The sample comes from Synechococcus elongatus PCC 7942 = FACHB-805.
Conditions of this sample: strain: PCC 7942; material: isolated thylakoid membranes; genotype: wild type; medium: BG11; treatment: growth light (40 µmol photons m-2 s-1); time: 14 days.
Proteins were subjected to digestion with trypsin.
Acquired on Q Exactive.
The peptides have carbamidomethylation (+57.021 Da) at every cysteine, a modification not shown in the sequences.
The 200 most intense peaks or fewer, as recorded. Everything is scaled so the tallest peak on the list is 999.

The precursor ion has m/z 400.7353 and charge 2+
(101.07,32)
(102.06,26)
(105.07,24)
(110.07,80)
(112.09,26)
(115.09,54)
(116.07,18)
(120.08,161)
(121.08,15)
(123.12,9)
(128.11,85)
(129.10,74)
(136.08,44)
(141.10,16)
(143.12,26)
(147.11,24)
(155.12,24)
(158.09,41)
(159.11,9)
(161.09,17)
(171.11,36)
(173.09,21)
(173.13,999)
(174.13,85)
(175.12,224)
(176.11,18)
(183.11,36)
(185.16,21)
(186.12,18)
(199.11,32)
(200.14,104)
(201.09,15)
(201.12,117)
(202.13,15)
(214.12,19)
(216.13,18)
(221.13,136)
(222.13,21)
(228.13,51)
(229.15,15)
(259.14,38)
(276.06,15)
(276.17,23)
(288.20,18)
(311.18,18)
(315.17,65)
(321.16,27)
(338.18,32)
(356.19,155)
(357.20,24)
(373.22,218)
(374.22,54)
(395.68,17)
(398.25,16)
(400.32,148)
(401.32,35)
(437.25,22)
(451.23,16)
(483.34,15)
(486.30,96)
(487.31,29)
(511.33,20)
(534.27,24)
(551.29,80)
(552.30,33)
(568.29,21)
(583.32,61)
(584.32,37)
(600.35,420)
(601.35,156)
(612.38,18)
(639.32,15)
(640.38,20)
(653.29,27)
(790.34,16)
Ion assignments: [(173.13, "a2+"), (600.35, "y5+"), (175.12, "y1+"), (373.22, "y3+"), (601.35, "y5+ iso1"), (356.19, "y3-NH3+"), (201.12, "b2+"), (200.14, "internal-IN-CO"), (486.30, "y4+"), (174.13, "a2+ iso1"), (315.17, "b3+"), (583.32, "y5-NH3+"), (374.22, "y3+ iso1"), (228.13, "internal-IN"), (158.09, "y1-NH3+"), (259.14, "y2-NH3+"), (584.32, "y5-NH3+ iso1"), (183.11, "b2-H2O+"), (171.11, "internal-PT-CO"), (199.11, "internal-PT"), (487.31, "y4+ iso1"), (112.09, "imm(R-NH3)"), (357.20, "y3-NH3+ iso1"), (276.17, "y2+"), (202.13, "b2+ iso1")]
ID: SINLPTR
Reliability: very strong
Other candidates: -
Modified residues: none
Chemical formula: C34H61N11O11
Monoisotopic mass: 799.4552 Da
Cleavages seen: 5 of 6
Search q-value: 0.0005
Measured neutral mass: 799.456 Da
Residues the ladder does not order: S1-I2